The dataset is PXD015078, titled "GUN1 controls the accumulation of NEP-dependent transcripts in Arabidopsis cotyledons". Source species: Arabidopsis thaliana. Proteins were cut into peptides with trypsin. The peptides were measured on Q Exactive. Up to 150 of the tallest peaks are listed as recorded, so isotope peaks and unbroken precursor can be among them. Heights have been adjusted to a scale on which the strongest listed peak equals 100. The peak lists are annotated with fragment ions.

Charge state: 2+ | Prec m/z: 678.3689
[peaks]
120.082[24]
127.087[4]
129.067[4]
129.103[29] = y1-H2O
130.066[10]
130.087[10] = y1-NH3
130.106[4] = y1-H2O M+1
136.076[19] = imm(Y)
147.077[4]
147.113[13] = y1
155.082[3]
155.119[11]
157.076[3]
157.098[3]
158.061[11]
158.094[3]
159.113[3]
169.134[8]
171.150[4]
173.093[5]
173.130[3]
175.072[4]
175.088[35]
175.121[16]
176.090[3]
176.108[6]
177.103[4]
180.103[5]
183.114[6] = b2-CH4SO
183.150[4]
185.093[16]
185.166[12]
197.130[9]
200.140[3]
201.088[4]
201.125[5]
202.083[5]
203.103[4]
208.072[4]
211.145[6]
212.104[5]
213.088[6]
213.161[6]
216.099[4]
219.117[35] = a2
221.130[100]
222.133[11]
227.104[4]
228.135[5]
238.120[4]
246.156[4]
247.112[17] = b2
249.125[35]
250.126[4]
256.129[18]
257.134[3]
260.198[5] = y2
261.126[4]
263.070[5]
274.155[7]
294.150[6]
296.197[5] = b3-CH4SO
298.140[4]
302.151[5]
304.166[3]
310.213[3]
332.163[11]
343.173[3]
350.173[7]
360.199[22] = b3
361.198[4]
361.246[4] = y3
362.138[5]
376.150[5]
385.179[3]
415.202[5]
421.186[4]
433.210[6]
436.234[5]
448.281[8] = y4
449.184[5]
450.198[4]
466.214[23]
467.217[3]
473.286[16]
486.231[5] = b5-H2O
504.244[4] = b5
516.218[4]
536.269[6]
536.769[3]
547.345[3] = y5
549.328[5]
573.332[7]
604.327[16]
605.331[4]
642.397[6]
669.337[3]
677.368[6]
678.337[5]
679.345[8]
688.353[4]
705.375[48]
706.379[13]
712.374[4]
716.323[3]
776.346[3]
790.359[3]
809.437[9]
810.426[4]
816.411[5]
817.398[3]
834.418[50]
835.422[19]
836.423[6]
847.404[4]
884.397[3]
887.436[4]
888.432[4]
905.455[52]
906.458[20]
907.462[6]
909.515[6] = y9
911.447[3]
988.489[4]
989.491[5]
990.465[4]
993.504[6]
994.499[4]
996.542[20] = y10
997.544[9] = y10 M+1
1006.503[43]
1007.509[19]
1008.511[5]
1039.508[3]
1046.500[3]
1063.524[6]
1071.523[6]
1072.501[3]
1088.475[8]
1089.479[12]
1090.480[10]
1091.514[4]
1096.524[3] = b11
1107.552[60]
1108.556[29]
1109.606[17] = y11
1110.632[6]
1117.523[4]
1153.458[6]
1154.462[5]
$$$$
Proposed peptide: M[Oxidation]VISGAYAVSTLK
Probability: 99%
Modifications: oxidation on M1
Calculated monoisotopic mass: 1354.7166 Da
Matched intensity: 17%
Bond coverage: 9 of 12
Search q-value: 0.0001